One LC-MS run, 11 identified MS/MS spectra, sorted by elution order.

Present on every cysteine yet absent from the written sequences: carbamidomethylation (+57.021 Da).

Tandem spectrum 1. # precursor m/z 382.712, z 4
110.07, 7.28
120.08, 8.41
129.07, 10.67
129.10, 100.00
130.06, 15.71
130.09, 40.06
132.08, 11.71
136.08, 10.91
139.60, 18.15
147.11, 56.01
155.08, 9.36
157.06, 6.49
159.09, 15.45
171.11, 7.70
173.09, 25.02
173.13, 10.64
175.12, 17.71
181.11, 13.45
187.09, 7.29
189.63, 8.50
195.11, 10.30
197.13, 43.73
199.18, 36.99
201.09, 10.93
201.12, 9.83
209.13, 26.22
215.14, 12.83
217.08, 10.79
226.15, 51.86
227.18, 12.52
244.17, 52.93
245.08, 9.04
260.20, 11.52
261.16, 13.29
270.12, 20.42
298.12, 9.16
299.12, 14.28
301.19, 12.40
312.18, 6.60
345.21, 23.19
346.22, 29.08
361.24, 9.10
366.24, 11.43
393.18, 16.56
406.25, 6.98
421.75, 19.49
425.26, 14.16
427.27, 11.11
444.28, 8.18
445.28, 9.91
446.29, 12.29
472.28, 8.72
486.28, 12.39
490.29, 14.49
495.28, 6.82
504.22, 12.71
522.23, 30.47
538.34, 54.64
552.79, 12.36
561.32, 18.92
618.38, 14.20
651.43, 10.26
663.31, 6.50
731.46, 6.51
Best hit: KPPTDEELKETIK
Probability correct: 99%
Could also be: none close
Bonds covered: 9 of 12 | Protein: Protein DEK (DEK, P35659) | Protein positions: 318-330 | Species: Homo sapiens | Precursor neutral mass: 1526.819 Da
Ions assigned:
- y1, 147.11
- y2, 260.20
- y3, 361.24
- y4, 490.29
- y5, 618.38
- y6, 731.46
- y6^2, 366.24
- y8^2, 495.28
- y9^2, 552.79
- b2, 226.15
- y1-18, 129.10
- y1-17, 130.09
- y4-18, 472.28
- y7-18^2, 421.75
- y8-18^2, 486.28
- b2-17, 209.13
- b4-18, 406.25

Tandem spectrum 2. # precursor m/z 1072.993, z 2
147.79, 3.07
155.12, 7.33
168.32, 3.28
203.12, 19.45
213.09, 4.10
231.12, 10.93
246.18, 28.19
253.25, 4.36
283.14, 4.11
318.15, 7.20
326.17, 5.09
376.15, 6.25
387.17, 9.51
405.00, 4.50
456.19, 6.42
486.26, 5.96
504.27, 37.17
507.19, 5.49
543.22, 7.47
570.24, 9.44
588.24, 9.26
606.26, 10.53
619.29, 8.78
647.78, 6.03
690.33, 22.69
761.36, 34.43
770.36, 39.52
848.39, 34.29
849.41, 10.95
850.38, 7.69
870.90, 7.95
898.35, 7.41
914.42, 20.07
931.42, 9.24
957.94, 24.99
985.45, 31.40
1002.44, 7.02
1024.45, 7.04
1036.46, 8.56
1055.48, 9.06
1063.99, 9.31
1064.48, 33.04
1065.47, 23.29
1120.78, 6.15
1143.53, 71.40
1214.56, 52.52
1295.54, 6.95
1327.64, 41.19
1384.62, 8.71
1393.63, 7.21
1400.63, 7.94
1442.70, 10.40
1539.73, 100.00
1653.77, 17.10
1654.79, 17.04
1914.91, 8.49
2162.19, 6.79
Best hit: VMSSSNPDLAGTHSAADEEVK
Probability correct: 99%
Could also be: none close
Bonds covered: 15 of 20 | Protein: Dedicator of cytokinesis protein 8 (DOCK8, Q8NF50) | Protein positions: 900-920 | Species: Homo sapiens | Precursor neutral mass: 2143.971 Da
Ions assigned:
- y2, 246.18
- y4, 504.27
- y5, 619.29
- y6, 690.33
- y7, 761.36
- y8, 848.39
- y9, 985.45
- y11, 1143.53
- y12, 1214.56
- y13, 1327.64
- y15, 1539.73
- y15^2, 770.36
- y16, 1653.77
- y17^2, 870.90
- y18^2, 914.42
- y19^2, 957.94
- b2, 231.12
- b3, 318.15
- b6, 606.26
- b9, 931.42
- b10, 1002.44
- b14, 1384.62
- y4-18, 486.26
- b4-18, 387.17
- b6-18, 588.24
- a2, 203.12
- p-18^2, 1063.99
- p-17^2, 1064.48
- int. PD, 213.09
- int. PDL, 326.17
- int. SSSN, 376.15

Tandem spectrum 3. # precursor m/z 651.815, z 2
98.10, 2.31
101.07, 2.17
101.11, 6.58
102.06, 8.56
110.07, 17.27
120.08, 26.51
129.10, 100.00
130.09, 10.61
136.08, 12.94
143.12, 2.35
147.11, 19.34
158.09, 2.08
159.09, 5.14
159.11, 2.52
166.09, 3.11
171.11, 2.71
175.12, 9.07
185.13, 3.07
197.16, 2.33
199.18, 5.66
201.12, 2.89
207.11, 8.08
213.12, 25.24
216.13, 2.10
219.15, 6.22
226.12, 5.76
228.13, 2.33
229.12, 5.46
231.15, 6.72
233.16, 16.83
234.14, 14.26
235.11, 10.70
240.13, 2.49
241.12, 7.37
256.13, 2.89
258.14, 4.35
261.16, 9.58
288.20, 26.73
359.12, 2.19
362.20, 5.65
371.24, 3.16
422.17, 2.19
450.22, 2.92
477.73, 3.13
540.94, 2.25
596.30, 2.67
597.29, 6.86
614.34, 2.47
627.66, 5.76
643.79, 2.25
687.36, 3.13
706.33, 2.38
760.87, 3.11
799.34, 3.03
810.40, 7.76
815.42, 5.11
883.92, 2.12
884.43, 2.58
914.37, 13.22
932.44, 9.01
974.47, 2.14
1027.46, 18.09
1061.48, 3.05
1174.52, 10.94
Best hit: KFIDSDFSESK
Probability correct: 99%
Could also be: none close
Bonds covered: 8 of 10 | Protein: Transcription factor Dp-2 (TFDP2, Q14188) | Protein positions: 110-120 | Species: Homo sapiens | Precursor neutral mass: 1301.615 Da
Ions assigned:
- y1, 147.11
- y2, 234.14
- y4, 450.22
- y5, 597.29
- y7, 799.34
- y8, 914.37
- y9, 1027.46
- y10, 1174.52
- y1-18, 129.10
- y1-17, 130.09
- y2-18, 216.13
- b3-18, 371.24
- a1, 101.11
- imm. E, 102.06
- imm. F, 120.08

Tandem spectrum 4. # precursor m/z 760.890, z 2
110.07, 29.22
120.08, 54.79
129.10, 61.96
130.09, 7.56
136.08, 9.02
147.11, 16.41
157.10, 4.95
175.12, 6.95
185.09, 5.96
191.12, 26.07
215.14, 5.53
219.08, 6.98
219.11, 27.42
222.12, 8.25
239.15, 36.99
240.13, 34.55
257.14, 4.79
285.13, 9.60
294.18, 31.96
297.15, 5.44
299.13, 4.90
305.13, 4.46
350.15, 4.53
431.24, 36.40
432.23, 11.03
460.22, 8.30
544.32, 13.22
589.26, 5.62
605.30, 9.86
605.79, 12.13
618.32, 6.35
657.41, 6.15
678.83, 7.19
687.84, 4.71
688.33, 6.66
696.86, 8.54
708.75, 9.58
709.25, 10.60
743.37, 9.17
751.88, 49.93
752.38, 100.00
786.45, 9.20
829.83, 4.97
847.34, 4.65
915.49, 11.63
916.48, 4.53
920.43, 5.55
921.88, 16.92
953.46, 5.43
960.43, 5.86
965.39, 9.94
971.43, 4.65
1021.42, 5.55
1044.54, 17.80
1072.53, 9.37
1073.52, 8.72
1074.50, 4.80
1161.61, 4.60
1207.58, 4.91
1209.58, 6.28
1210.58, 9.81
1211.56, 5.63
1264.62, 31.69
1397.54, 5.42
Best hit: QKGYEEEIIHFK
Probability correct: 99%
Could also be: none close
Bonds covered: 10 of 11 | Protein: DNA repair protein RAD50 (RAD50, Q92878) | Protein positions: 1078-1089 | Species: Homo sapiens | Precursor neutral mass: 1519.765 Da
Ions assigned:
- y1, 147.11
- y2, 294.18
- y3, 431.24
- y4, 544.32
- y5, 657.41
- y6, 786.45
- y7, 915.49
- y8, 1044.54
- y10, 1264.62
- y11^2, 696.86
- b11^2, 687.84
- y1-18, 129.10
- y1-17, 130.09
- b2-18, 239.15
- b2-17, 240.13
- b3-17, 297.15
- b4-17, 460.22
- b5-17, 589.26
- b7-17, 847.34
- b8-17, 960.43
- b9-18, 1072.53
- b9-17, 1073.52
- b10-18, 1209.58
- b10-17, 1210.58
- b10-18^2, 605.30
- b10-17^2, 605.79
- b11-18^2, 678.83
- p-18^2, 751.88
- p-17^2, 752.38
- int. HF-28, 257.14
- int. HF, 285.13
- imm. H, 110.07
- imm. F, 120.08
- imm. Y, 136.08
- b11^2+i, 688.33

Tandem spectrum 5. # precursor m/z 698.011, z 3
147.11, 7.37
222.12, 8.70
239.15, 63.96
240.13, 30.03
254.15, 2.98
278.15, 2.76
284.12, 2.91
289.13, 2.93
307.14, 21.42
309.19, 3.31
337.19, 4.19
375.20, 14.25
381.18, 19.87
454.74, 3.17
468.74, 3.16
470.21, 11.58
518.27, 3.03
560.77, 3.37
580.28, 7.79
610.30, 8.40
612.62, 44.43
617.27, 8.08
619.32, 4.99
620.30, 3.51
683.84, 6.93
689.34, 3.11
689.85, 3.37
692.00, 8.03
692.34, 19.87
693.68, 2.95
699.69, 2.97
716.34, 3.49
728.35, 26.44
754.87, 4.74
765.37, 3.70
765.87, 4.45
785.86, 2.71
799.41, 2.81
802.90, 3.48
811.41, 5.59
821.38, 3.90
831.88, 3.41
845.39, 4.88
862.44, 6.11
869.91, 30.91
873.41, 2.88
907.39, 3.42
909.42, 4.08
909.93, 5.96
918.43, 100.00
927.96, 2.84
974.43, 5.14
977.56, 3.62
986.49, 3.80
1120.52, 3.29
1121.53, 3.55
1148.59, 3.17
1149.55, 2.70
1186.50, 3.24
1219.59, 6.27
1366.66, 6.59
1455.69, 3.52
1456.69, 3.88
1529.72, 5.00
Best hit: QKPPADLRPDEEVFYCK
Probability correct: 99%
Could also be: none close
Bonds covered: 13 of 16 | Protein: Bromodomain adjacent to zinc finger domain protein 1A (BAZ1A, Q9NRL2) | Protein positions: 12-28 | Species: Homo sapiens | Precursor neutral mass: 2091.011 Da
Ions assigned:
- y1, 147.11
- y2, 307.14
- y3, 470.21
- y4, 617.27
- y5, 716.34
- y6, 845.39
- y7, 974.43
- y9, 1186.50
- y11, 1455.69
- y11^2, 728.35
- y12^2, 785.86
- y13^2, 821.38
- y14^2, 869.91
- y14^3, 580.28
- y15^2, 918.43
- y15^3, 612.62
- y2-18, 289.13
- y15-18^2, 909.42
- y15-17^2, 909.93
- b2-18, 239.15
- b2-17, 240.13
- b3-17, 337.19
- b6-18, 619.32
- b6-17, 620.30
- b14-18^2, 802.90
- p-18^3, 692.00
- p-17^3, 692.34
- int. PAD, 284.12
- int. PPAD, 381.18
- y11+i, 1456.69

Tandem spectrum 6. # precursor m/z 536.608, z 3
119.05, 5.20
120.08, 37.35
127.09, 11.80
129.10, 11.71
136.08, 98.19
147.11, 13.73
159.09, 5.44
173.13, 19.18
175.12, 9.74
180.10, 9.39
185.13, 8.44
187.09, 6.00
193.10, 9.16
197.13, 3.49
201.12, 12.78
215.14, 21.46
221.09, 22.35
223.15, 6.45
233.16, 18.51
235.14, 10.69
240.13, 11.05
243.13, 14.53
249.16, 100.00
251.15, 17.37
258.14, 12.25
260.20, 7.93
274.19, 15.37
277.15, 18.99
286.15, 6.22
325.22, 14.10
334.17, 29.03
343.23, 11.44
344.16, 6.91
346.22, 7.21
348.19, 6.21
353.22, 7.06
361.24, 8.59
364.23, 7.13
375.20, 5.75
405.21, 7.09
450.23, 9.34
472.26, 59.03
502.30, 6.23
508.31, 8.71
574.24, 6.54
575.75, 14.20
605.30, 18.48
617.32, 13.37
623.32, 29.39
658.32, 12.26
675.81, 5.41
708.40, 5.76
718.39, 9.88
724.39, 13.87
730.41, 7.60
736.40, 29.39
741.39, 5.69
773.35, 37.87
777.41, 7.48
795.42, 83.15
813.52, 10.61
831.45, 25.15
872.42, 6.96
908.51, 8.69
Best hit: HLLN(+0.98)GSLVDGEPPMK
Probability correct: 99%
Could also be: none close
Bonds covered: 10 of 14 | Protein: Chromodomain-helicase-DNA-binding protein 7 (CHD7, Q9P2D1) | Protein positions: 2496-2510 | Species: Homo sapiens | Precursor neutral mass: 1606.802 Da
Ions assigned:
- y1, 147.11
- y3, 375.20
- y4, 472.26
- y6, 658.32
- y7, 773.35
- y8, 872.42
- b2, 251.15
- b3, 364.23
- b4^2, 240.13
- b6, 623.32
- b7, 736.40
- y1-18, 129.10
- b3-18, 346.22
- b6-18, 605.30
- b7-18, 718.39
- a2, 223.15
- a7, 708.40

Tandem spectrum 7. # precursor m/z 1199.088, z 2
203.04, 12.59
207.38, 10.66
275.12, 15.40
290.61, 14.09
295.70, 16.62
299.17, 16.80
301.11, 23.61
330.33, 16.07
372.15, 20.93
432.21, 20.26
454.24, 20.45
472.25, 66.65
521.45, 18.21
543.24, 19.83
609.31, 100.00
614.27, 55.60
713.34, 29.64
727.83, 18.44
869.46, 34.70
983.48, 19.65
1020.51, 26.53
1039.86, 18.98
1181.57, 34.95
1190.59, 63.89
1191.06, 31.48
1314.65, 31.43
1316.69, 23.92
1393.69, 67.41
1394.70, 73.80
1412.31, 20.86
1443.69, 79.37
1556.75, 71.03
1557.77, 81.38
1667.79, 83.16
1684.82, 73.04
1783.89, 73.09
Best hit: LEDGQAVQLEDGTTAFIHHTSK
Probability correct: 90%
Could also be: none close
Bonds covered: 10 of 21 | Protein: Zinc finger protein 143 (ZNF143, P52747) | Protein positions: 103-124 | Species: Homo sapiens | Precursor neutral mass: 2396.161 Da
Ions assigned:
- y4, 472.25
- y5, 609.31
- y7, 869.46
- y12, 1314.65
- y13, 1443.69
- y14, 1556.75
- y15, 1684.82
- y16, 1783.89
- y19^2, 1020.51
- b5, 543.24
- b6, 614.27
- b7, 713.34
- y4-18, 454.24
- y15-17, 1667.79
- y18-17^2, 983.48
- p-17^2, 1190.59
- int. HH, 275.12
- int. QAV, 299.17
- int. DGQ, 301.11
- int. DGQA, 372.15
- y14+i, 1557.77

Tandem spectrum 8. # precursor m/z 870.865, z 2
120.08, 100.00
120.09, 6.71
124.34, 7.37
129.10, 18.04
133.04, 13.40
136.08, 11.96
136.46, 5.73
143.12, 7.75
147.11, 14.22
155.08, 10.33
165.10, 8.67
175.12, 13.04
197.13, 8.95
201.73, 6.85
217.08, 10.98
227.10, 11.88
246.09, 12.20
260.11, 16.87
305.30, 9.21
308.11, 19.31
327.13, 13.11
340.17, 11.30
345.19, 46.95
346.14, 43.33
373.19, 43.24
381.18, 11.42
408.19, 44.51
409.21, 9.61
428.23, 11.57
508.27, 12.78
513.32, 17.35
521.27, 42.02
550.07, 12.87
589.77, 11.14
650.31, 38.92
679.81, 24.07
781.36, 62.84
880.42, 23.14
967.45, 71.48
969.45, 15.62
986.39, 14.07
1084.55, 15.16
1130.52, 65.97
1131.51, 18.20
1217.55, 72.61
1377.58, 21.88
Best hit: DTFCSYSVMELCTK
Probability correct: 99%
Could also be: none close
Bonds covered: 11 of 13 | Precursor neutral mass: 1739.715 Da
Ions assigned:
- y1, 147.11
- y3, 408.19
- y4, 521.27
- y5, 650.31
- y6, 781.36
- y7, 880.42
- y8, 967.45
- y9, 1130.52
- y10, 1217.55
- y11, 1377.58
- b2, 217.08
- y1-18, 129.10
- b3-18, 346.14
- int. FC, 308.11
- imm. F, 120.08
- imm. C(cam), 133.04
- imm. Y, 136.08

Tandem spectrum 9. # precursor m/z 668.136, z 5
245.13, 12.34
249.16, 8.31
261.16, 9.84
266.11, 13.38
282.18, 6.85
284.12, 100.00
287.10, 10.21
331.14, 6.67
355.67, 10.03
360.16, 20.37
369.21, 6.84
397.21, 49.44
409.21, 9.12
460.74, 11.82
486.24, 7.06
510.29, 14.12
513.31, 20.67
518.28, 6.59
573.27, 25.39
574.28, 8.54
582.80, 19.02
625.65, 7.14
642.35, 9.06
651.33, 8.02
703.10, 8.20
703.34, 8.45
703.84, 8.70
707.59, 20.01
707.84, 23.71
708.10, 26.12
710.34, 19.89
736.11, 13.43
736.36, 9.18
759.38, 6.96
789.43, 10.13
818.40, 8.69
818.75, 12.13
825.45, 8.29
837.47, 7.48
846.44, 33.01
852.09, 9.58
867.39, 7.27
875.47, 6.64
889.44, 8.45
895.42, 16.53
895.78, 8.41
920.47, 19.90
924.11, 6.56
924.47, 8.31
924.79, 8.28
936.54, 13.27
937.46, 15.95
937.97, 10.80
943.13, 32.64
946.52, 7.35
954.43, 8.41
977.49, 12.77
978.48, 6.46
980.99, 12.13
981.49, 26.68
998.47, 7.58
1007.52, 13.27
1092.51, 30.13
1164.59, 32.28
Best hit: DPALIGSETGANHISPFLSQHPFPLHSSSHR
Probability correct: 90%
Could also be: none close
Bonds covered: 13 of 30 | Protein: Probable JmjC domain-containing histone demethylation protein 2C (JMJD1C, Q15652) | Protein positions: 716-746 | Species: Homo sapiens | Precursor neutral mass: 3335.644 Da
Ions assigned:
- y4, 486.24
- y5, 573.27
- y6, 710.34
- y6^2, 355.67
- y8, 920.47
- y8^2, 460.74
- y10, 1164.59
- y10^2, 582.80
- y11^2, 651.33
- y17^2, 980.99
- y22^3, 818.40
- y23^3, 852.09
- y25^3, 924.11
- y26^3, 943.13
- b3, 284.12
- b4, 397.21
- b5, 510.29
- y10-17^2, 574.28
- b3-18, 266.11
- a4, 369.21
- int. PF, 245.13
- int. FL, 261.16
- int. PAL, 282.18
- y17^2+i, 981.49

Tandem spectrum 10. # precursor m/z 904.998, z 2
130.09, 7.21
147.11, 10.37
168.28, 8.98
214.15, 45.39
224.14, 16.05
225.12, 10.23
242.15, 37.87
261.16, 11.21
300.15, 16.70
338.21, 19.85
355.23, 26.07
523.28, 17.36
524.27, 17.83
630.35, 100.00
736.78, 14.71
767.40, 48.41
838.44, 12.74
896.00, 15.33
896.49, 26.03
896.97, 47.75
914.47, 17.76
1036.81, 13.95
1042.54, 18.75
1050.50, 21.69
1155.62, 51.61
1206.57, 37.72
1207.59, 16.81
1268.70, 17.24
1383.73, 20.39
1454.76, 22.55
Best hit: QLLADIIQFHPGDTLK
Probability correct: 99%
Could also be: none close
Bonds covered: 10 of 15 | Protein: Ras GTPase-activating-like protein IQGAP3 (IQGAP3, Q86VI3) | Protein positions: 1371-1386 | Species: Homo sapiens | Precursor neutral mass: 1807.981 Da
Ions assigned:
- y1, 147.11
- y6, 630.35
- y7, 767.40
- y8, 914.47
- y9, 1042.54
- y10, 1155.62
- y11, 1268.70
- y12, 1383.73
- y13, 1454.76
- b2, 242.15
- b3, 355.23
- y1-17, 130.09
- b2-18, 224.14
- b2-17, 225.12
- b3-17, 338.21
- b5-18, 523.28
- b5-17, 524.27
- a2, 214.15
- p-18^2, 896.00
- p-17^2, 896.49

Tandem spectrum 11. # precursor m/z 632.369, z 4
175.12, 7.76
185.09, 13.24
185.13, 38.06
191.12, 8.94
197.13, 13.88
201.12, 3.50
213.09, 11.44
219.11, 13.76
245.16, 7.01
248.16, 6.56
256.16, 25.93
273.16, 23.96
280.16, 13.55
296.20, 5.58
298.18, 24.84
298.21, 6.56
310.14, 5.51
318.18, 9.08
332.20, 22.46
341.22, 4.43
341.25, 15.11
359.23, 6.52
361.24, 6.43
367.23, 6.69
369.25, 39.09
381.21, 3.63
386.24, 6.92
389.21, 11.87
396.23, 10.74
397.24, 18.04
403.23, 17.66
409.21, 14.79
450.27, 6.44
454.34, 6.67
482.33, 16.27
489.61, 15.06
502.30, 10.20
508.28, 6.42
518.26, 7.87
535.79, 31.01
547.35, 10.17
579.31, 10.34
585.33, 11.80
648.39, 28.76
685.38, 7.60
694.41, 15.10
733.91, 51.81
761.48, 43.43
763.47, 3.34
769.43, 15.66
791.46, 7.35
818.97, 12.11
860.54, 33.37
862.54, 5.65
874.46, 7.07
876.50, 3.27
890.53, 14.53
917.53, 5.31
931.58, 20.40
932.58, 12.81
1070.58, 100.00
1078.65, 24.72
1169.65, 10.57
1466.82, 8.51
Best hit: LAAIIPDPVVAPSIVPVLKDEVDR
Probability correct: 99%
Could also be: none close
Bonds covered: 16 of 23 | Protein: Cleavage stimulation factor subunit 3 (CSTF3, Q12996) | Protein positions: 554-577 | Species: Homo sapiens | Precursor neutral mass: 2525.447 Da
Ions assigned:
- y1, 175.12
- y3, 389.21
- y4, 518.26
- y7, 874.46
- y9, 1070.58
- y9^2, 535.79
- y10, 1169.65
- y10^2, 585.33
- y12^2, 685.38
- y13, 1466.82
- y13^2, 733.91
- y13^3, 489.61
- y14^2, 769.43
- y15^2, 818.97
- b2, 185.13
- b3, 256.16
- b4, 369.25
- b5, 482.33
- b7, 694.41
- b8, 791.46
- b9, 890.53
- a4, 341.25
- a5, 454.34
- a8, 763.47
- a9, 862.54
- int. PS, 185.09
- int. PV, 197.13
- int. SI, 201.12
- int. PD, 213.09
- int. PSI-18, 280.16
- int. PVV, 296.20
- int. PSI, 298.18
- int. AII, 298.21
- int. PDP, 310.14
- int. PVVA, 367.23
- int. PSIV, 397.24
- int. PDPV, 409.21
- int. PDPVV, 508.28

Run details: This sample is of Homo sapiens origin. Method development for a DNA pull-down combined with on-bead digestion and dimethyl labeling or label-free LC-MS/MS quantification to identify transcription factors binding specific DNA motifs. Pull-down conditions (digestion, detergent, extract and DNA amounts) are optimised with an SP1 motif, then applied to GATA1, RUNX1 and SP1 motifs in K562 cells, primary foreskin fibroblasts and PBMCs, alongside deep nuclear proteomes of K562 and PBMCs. Nuclear extracts incubated with immobilised DNA baits; on-bead digestion, direct dimethyl labeling (forward/reverse swap) or label-free; nuclear proteomes by FASP with SAX fractionation and UPS2 spike-in; Q Exactive LC-MS/MS. Recorded for this sample: strain: K562; treatment: none (nuclear proteome); extract: nuclear extract, FASP digest; method: label-free, SAX fractionation; fraction: SAX pH 6. Proteolysis was carried out with trypsin. Fragmented by HCD.